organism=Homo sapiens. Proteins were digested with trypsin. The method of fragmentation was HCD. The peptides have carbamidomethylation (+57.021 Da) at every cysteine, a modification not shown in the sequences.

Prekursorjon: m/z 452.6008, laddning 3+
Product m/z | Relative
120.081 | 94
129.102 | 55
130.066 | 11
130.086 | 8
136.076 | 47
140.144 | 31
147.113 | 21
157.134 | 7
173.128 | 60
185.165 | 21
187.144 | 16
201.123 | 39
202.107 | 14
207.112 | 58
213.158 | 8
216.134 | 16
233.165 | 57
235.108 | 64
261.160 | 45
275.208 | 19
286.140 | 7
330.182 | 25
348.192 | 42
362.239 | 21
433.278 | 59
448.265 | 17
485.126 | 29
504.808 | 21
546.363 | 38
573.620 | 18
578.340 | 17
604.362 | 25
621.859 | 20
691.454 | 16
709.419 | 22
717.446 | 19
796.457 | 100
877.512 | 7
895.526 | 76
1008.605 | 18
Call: LSFLVSYIASKK
How sure: near certain
Close rivals: -
Modifications: none
Theoretical neutral mass: 1354.7860 Da
Mass error: -4.0 ppm
Matched intensity: 85%
Bonds covered: 11 of 11
Organism: Homo sapiens
Measured neutral mass: 1354.781 Da
Order not shown by the fragments: none
Identified fragments:
120.081: imm F
129.102: y1-H2O
130.086: y1-NH3
136.076: imm Y
147.113: y1
173.128: a2
185.165: internal LV-CO
201.123: b2
207.112: internal SF-CO
213.158: internal LV
216.134: internal SK
233.165: internal FL-CO
235.108: internal SF
261.160: internal FL
275.208: y2
330.182: b3-H2O
348.192: b3
362.239: y3
433.278: y4
448.265: y8²⁺
504.808: y9²⁺
546.363: y5
578.340: y10²⁺
621.859: y11²⁺
709.419: y6
796.457: y7
877.512: y8-H2O
895.526: y8
1008.605: y9